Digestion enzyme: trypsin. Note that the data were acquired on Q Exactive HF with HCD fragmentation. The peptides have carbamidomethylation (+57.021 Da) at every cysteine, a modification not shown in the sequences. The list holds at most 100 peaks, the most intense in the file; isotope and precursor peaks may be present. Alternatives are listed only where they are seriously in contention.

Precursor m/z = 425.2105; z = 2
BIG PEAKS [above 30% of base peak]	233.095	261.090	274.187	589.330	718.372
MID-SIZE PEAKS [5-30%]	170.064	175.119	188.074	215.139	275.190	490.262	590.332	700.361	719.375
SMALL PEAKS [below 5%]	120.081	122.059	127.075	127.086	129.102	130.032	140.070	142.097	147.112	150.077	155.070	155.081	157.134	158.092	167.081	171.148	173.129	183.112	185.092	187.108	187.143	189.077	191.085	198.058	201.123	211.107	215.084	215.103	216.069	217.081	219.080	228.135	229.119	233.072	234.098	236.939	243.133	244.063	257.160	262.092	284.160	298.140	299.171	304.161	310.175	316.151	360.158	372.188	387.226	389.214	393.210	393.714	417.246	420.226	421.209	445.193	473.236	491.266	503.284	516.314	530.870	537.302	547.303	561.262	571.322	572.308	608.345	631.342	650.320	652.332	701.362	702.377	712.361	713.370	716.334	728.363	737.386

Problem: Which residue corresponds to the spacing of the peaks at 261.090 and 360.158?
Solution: Delta = 99.068; match: valine (V) (residue mass 99.068).

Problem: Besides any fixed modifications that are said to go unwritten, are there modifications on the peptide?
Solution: Nope.

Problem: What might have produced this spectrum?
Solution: MEVTDVR (prob. 99%)

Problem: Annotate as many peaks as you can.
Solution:
175.119 y1
274.187 y2
389.214 y3
490.262 y4
589.330 y5
718.372 y6
261.090 b2
360.158 b3
158.092 y1-NH3
257.160 y2-NH3
372.188 y3-NH3
473.236 y4-NH3
571.322 y5-H2O
572.308 y5-NH3
700.361 y6-H2O
233.095 a2
173.129 internal-VT-CO
183.112 internal-VT-H2O
187.108 internal-DV-CO
201.123 internal-VT
211.107 internal-EV-H2O
215.103 internal-DV
217.081 internal-TD
229.119 internal-EV
298.140 internal-VTD-H2O
316.151 internal-VTD
445.193 internal-EVTD
234.098 a2 isotope
262.092 b2 isotope
275.190 y2 isotope
491.266 y4 isotope
590.332 y5 isotope
701.362 y6-H2O isotope
719.375 y6 isotope

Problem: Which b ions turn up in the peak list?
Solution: b2 and b3.

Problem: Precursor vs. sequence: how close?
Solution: Using the theoretical m/z of 425.2104, one obtains an error of +0.3 ppm.